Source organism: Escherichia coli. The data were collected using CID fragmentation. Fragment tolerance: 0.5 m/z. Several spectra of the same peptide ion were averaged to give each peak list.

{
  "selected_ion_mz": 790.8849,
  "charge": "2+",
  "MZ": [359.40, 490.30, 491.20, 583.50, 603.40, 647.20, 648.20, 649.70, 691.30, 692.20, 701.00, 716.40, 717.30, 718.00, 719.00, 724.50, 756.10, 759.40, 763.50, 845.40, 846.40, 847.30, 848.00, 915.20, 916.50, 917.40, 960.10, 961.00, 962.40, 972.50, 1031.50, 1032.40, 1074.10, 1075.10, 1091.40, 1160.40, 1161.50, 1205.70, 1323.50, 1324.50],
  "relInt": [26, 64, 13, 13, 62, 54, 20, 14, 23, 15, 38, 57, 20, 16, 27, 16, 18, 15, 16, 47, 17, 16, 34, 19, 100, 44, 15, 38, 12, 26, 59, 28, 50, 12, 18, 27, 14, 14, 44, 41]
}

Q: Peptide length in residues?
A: Peptide length = 13 residues.

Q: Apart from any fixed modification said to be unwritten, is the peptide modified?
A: No.

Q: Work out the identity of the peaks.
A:
490.30: y4
603.40: y5 +L
716.40: y6 +L
845.40: y7 +E
916.50: y8 +A
1031.50: y9 +D
1160.40: y10 +E
1323.50: y11 +Y
1091.40: b9
647.20: b5-H2O
718.00: y12-H2O++ or b6-H2O
491.20: y4 isotope
717.30: y6 isotope
846.40: y7 isotope
917.40: y8 isotope
1032.40: y9 isotope
1161.50: y10 isotope
1324.50: y11 isotope

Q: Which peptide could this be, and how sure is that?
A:
#1 QEYEDAELLMALR (prob. 0.99)